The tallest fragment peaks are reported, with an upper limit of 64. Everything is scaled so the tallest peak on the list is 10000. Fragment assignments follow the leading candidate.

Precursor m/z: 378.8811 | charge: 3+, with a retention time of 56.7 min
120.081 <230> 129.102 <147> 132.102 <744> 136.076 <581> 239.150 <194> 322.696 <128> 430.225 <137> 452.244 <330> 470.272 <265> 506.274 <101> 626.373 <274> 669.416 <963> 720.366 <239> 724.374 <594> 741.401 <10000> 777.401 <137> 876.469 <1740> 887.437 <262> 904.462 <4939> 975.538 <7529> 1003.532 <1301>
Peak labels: y1 +L 132.102; b4 470.272; b5 +R 626.373; b6 +D 741.401; b7 +Y 904.462; b8 +V 1003.532; b2-NH3 239.150; b2-NH3++ 120.081; b6-NH3 724.374; b7-NH3 887.437; a7 876.469; a8 975.538; Y immonium 136.076
Sequence: VRVDRDYVL (confident, 99%)
Modified residues: none; Molecular formula: C50H83N15O15; Error: +1.9 ppm; Share of listed intensity explained: 93%; Protein match: Protein HTATIP2 (HTATIP2, Q9BUP3); Protein positions: 105-113; Protein's organism: Homo sapiens; Observed mass: 1133.621 Da; Order not fixed by the main ion series: V1-D4

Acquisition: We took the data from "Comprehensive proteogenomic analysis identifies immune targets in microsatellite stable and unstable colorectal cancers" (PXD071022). organism=Homo sapiens. Sample conditions: material: primary tumor tissue (colon); clinical group: colorectal adenocarcinoma; extract: HLA class I peptides (W6/32 immunoprecipitation). The experiment did not involve protease digestion of the sample. The instrument in this experiment was Orbitrap Ascend.